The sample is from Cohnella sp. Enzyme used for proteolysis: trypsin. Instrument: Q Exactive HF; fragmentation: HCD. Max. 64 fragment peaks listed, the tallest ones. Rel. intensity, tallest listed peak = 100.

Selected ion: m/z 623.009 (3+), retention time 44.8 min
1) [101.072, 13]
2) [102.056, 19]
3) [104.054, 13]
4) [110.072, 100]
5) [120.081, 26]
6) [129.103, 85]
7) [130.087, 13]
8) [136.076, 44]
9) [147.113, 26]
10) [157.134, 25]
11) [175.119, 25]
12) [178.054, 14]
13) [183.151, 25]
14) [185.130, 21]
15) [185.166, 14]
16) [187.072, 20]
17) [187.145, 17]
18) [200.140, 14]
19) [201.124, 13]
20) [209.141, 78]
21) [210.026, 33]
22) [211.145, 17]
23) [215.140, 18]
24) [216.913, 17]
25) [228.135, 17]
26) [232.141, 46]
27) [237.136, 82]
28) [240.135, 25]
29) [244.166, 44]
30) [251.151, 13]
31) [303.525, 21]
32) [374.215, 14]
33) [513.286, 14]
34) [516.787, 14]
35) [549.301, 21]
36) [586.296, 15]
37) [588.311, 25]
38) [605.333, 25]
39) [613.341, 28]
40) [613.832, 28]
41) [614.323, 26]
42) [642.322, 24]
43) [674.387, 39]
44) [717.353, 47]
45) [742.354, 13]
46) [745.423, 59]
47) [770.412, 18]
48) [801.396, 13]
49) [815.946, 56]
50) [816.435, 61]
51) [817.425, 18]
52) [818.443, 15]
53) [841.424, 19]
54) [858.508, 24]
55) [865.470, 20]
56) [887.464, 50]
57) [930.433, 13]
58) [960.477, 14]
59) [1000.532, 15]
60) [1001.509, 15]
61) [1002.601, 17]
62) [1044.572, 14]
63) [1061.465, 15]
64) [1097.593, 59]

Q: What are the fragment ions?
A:
* 175.119 = y(1)
* 232.141 = y(2)
* 588.311 = y(5)
* 717.353 = y(6)
* 816.435 = y(7)
* 887.464 = y(8)
* 1000.532 = y(9)
* 1097.593 = y(10)
* 549.301 = y(10)++
* 613.341 = y(11)++
* 815.946 = y(14)++
* 865.470 = y(15)++
* 237.136 = b(2)
* 513.286 = b(4)
* 642.322 = b(5)
* 770.412 = b(6)
* 818.443 = b(14)++
* 209.141 = a(2)
* 157.134 = internal LA-CO
* 183.151 = internal PL-CO
* 185.130 = internal LA
* 211.145 = internal PL
* 101.072 = immonium Q
* 102.056 = immonium E
* 110.072 = immonium H
* 136.076 = immonium Y

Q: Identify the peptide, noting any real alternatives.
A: HVYLEKPLAVELQDGR
Confidence: almost certain, 99%
Also possible: nothing close

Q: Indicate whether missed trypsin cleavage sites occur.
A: There are none.

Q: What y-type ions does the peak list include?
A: y1, y2, y5, y6, y7, y8, y9, y10, y11, y14 and y15.

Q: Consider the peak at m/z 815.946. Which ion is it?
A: It is y(14)++ at m/z 815.946: the last 14 residues (YLEKPLAVELQDGR), charge 2+.